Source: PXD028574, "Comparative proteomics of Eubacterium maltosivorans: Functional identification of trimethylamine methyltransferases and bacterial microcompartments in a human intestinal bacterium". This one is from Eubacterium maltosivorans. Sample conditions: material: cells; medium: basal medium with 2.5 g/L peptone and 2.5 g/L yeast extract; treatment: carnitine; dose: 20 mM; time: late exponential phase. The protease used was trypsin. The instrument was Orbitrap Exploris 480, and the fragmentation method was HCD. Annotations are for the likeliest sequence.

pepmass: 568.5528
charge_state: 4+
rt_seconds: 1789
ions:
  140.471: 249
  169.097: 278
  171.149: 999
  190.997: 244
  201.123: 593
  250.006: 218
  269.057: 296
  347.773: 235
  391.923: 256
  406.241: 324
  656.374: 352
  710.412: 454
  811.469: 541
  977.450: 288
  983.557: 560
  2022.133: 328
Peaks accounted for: 710.412 (y6), 811.469 (y7 +T), 406.241 (y7²⁺), 983.557 (y9 +TA), 171.149 (a2)
Proposed sequence: VVDIDFKDGEGITATAIHIEK [0.60]
Measured neutral mass: 2270.182 Da